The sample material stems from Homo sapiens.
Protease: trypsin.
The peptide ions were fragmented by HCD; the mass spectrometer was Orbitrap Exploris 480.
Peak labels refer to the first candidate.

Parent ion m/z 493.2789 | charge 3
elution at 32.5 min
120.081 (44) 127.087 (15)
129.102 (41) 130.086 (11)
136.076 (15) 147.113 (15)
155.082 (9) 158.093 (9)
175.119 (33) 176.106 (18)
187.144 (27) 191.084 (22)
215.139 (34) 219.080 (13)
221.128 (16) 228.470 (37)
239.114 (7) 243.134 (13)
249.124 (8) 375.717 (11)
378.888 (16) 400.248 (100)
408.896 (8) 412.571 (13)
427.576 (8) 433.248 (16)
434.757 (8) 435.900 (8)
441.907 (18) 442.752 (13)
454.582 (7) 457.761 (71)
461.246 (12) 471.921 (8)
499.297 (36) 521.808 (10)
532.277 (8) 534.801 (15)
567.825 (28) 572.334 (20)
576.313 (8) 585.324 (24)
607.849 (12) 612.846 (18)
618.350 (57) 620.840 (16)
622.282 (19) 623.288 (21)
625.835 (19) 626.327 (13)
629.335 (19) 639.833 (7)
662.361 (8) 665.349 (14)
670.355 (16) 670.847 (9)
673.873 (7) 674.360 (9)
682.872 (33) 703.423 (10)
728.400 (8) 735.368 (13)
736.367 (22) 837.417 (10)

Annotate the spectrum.
175.119	y1 +R
461.246	y5
532.277	y6 +A
629.335	y7 +P
728.400	y8 +V
442.752	y9^2 +R
499.297	y10^2 +I
567.825	y11^2 +H
378.888	y11^3
618.350	y12^2 +T
412.571	y12^3
682.872	y13^2 +E
243.134	b2 +LE
375.717	b6^2
158.093	y1-NH3
673.873	y13-H2O^2
674.360	y13-NH3^2
576.313	b5-H2O
215.139	a2

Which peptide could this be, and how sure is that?
* LETHIRVPASAAGR - 0.99